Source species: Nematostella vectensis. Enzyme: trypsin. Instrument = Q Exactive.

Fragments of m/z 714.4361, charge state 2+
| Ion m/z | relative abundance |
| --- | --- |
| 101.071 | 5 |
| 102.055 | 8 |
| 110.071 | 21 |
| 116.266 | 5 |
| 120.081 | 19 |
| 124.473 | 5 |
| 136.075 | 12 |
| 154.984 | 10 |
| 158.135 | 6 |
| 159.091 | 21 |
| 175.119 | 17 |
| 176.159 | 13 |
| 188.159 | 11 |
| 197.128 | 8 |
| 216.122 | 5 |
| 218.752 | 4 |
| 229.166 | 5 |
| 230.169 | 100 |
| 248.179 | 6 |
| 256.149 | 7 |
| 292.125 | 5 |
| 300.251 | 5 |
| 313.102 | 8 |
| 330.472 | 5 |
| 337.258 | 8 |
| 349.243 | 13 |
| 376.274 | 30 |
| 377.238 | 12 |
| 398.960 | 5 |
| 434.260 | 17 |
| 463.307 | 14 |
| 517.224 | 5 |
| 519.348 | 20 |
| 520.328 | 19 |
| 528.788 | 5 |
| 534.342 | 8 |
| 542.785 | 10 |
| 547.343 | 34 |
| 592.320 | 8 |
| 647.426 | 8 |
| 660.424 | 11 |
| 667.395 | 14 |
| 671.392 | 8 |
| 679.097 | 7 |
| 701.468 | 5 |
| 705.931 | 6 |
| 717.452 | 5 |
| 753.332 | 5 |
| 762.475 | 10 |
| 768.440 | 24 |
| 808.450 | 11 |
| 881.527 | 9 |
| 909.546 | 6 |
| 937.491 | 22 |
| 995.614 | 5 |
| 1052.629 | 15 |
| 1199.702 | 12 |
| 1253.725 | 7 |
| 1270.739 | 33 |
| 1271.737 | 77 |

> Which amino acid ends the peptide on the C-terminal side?
The residue is lysine (K).

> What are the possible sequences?
[+229.1629]-FGLITFGSK[+229.1629] - 99%

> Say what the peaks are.
120.081: imm. F, 230.169: cleaved tag, 349.243: a1, 376.274: y1, 377.238: b1, 434.260: b2, 463.307: y2, 519.348: a3, 520.328: y3, 547.343: b3, 660.424: b4, 667.395: y4, 768.440: y5, 881.527: y6